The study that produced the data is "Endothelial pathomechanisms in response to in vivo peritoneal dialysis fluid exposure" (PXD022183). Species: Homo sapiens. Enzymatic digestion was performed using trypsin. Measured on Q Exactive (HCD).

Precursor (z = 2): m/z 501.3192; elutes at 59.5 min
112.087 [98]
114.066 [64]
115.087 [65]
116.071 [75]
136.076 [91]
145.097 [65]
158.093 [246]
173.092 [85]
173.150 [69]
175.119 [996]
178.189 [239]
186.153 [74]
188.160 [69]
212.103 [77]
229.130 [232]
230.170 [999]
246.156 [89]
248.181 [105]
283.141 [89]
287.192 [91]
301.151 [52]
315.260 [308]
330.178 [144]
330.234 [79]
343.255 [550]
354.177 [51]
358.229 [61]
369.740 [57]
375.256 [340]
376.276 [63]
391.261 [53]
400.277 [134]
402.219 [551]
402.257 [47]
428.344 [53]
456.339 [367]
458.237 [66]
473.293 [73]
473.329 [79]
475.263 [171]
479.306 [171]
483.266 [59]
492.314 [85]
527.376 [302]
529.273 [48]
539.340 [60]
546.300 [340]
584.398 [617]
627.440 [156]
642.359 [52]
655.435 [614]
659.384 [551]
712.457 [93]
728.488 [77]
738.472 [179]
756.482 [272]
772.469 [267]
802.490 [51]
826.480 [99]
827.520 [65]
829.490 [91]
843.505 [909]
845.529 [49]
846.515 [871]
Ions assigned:
- 112.087: immonium R-NH3
- 145.097: internal AT-CO
- 158.093: y1-NH3
- 173.092: internal AT
- 175.119: y1
- 229.130: y2-NH3
- 230.170: whole tag
- 246.156: y2
- 301.151: internal AGAT
- 315.260: a1
- 330.178: y3-NH3
- 343.255: b1
- 428.344: a2
- 456.339: b2
- 458.237: y5-NH3
- 475.263: y5
- 492.314: parent-H2O++
- 527.376: b3
- 529.273: y6-NH3
- 546.300: y6
- 584.398: b4
- 627.440: a5
- 642.359: y7-NH3
- 655.435: b5
- 659.384: y7
- 728.488: a6
- 738.472: b6-H2O
- 756.482: b6
- 827.520: b7
Peptide: [TMT6plex]-LLAGATAR
Posterior probability: 0.99
Could also be: none found
Modified residues: a TMT 6/10/11-plex tag on the N-terminus | Calculated mass: 1000.6232 Da | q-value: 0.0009 | Source protein: Mitochondrial coenzyme A diphosphatase NUDT8 (NUDT8, Q8WV74) | Position in protein: 17-24 | Organism: Homo sapiens | Measured neutral mass: 1000.624 Da | Order not shown by the fragments: none